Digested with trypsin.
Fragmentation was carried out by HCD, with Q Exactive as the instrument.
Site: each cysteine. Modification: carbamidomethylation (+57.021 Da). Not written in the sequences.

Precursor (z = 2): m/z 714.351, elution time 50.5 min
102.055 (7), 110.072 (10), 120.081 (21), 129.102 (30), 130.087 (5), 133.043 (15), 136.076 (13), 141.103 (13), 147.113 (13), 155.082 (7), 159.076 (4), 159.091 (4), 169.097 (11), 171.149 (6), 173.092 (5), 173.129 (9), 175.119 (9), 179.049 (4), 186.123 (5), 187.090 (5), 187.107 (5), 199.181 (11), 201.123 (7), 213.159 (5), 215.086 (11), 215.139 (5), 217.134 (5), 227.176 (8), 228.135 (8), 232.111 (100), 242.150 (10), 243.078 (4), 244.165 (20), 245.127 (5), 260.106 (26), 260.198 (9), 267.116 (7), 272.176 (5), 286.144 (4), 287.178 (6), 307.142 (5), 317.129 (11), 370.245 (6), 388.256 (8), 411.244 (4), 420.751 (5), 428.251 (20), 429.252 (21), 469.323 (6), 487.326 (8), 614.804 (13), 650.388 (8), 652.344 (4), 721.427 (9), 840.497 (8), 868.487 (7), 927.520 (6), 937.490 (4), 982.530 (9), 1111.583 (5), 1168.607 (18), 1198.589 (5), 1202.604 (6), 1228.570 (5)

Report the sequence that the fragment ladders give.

The precursor ion (m/z 714.351, charge 2+) has a neutral mass of 1426.687 Da.

y series, read from the C-terminus, starting from water plus a proton (19.018):
y1 147.113: +128.095 = K
y2 260.198: +113.085 = L/I
y3 388.256: +128.058 = Q
y4 487.326: +99.070 = V
y5 650.388: +163.062 = Y
y6 721.427: +71.039 = A
y7 868.487: +147.060 = F
y8 982.530: +114.043 = N
y9 1111.583: +129.053 = E
y10 1168.607: +57.024 = G
The whole peptide (MH+) lies 259.09 above the last y ion, matching perhaps C(+57.02) + V, or M + Q (order unknown)

Beginning at a proton (1.007), read the b ions from the N-terminus:
b2 260.106: +259.099 = perhaps C(+57.02) + V, or M + Q (order unknown)
b3 317.129: +57.023 = G

These steps get as far as [gap 259.099]GENFAYVQLK, leaving the gaps open. L is written for L/I.

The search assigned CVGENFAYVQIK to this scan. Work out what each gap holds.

Gap 259.099 -> C[+57.0215]V (259.099)
Peptide mass: 1426.691 Da (calculated).

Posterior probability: 99%
Marked peaks: 232.111 is a2 | 129.102 is y1-H2O | 260.106 is b2 | 120.081 is immonium F | 1168.607 is y10 | 133.043 is a1 | 136.076 is immonium Y | 147.113 is y1 | 317.129 is b3 | 242.150 is internal-QI | 721.427 is y6 | 260.198 is y2 | 982.530 is y8 | 650.388 is y5 | 228.135 is internal-VQ | 388.256 is y3 | 487.326 is y4 | 868.487 is y7 | 102.055 is immonium E | 370.245 is y3-H2O | 1111.583 is y9 | 130.087 is y1-NH3